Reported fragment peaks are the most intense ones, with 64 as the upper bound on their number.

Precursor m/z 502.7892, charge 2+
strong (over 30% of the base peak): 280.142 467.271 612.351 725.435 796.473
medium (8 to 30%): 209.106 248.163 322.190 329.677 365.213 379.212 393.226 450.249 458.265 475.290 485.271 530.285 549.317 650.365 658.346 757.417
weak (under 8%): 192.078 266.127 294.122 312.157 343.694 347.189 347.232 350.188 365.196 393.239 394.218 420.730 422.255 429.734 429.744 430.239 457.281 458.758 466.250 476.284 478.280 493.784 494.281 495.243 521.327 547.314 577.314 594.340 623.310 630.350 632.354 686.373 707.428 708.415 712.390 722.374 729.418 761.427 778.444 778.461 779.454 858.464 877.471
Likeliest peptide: AHAIHQVTK
Certainty: 90%
Precursor error: +7.5 ppm
Measured neutral mass: 1003.564 Da
Residues whose order the peaks leave open: none
Annotation: 248.163 y2, 347.232 y3, 475.290 y4, 612.351 y5, 725.435 y6, 796.473 y7, 467.271 y8 2+, 209.106 b2, 280.142 b3, 393.226 b4, 530.285 b5, 658.346 b6, 329.677 b6 2+, 757.417 b7, 379.212 b7 2+, 858.464 b8, 429.734 b8 2+, 457.281 y4-H2O, 458.265 y4-NH3, 594.340 y5-H2O, 707.428 y6-H2O, 708.415 y6-NH3, 778.461 y7-H2O, 779.454 y7-NH3, 458.758 y8-NH3 2+, 420.730 b8-H2O 2+, 630.350 a6, 729.418 a7, 493.784 p-H2O 2+, 494.281 p-NH3 2+, 266.127 internal HQ, 322.190 internal HAI, 365.196 internal HQV, 450.249 internal AIHQ, 478.280 internal IHQV, 430.239 b8 2+ isotope

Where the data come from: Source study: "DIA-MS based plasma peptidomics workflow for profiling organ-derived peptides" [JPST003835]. The biological source of the sample is Mus musculus. Conditions of this sample: material: liver; extract: endogenous peptide extract. The peptides under study were measured in the absence of a protease digestion step. Mass spectrometer used: timsTOF HT.